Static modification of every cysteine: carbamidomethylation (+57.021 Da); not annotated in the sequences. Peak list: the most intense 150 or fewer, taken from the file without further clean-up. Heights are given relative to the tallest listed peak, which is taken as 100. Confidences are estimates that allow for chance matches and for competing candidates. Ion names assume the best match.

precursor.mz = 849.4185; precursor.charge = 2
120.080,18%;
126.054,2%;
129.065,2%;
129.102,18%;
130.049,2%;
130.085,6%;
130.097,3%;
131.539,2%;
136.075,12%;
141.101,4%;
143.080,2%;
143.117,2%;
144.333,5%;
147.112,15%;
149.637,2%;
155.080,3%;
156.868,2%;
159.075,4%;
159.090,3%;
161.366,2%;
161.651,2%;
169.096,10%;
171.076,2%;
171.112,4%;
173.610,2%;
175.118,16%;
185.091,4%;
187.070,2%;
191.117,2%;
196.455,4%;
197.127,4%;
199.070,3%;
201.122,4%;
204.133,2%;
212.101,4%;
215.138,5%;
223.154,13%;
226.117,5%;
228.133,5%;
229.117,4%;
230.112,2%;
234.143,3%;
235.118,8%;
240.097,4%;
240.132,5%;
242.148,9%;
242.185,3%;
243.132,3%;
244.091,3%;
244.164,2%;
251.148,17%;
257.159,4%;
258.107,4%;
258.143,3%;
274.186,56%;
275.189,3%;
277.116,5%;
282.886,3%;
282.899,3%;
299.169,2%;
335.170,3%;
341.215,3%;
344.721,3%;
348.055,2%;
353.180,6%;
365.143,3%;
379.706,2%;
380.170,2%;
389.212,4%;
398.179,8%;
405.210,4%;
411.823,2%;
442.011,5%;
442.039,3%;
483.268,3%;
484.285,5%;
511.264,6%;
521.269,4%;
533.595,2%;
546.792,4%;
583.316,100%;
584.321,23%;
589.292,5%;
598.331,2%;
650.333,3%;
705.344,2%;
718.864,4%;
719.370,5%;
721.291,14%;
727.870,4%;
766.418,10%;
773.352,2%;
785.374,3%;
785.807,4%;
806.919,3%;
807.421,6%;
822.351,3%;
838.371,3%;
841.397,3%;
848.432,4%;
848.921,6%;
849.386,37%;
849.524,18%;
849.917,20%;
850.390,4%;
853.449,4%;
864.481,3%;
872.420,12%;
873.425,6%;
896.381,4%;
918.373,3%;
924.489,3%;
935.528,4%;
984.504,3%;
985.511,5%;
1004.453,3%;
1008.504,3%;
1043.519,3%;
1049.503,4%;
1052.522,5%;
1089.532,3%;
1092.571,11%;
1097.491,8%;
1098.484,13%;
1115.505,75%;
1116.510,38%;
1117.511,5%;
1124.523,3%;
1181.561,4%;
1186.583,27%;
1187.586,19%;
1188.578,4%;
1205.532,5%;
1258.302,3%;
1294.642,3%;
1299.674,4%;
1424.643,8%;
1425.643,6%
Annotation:
* 159.090 = imm W
* 175.118 = y(1)
* 244.091 = b(2)
* 257.159 = y(2)-NH3
* 274.186 = y(2)
* 275.189 = y(2) iso1
* 389.212 = y(3)
* 484.285 = internal DRIV
* 583.316 = y(5)
* 584.321 = y(5) iso1
* 718.864 = y(12)-H2O++
* 719.370 = y(12)-H2O++ iso1
* 727.870 = y(12)++
* 1097.491 = b(9)-H2O
* 1098.484 = b(9)-NH3
* 1115.505 = b(9)
* 1116.510 = b(9) iso1
* 1117.511 = b(9) iso2
* 1424.643 = b(12)
* 1425.643 = b(12) iso1
Possible sequences:
1) QDWSDRIVDPPDVR, strong, 90%
PTMs: none | Formula: C73H112N22O25 | Theoretical neutral mass: 1696.8169 Da | Mass error: +3.3 ppm | Share of listed intensity explained: 38% | From protein: Envoplakin a (evpla, A0A671YGU6) | Protein's organism: Sparus aurata | Observed mass: 1696.822 Da | Order not fixed by the main ion series: Q1-D2, W3-D9

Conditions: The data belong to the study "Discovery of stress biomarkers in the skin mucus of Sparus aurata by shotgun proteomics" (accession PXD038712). The sample material stems from Sparus aurata. The sample: material: skin mucus; treatment: hypoxia. For digestion, trypsin was used. Instrument used: Q Exactive.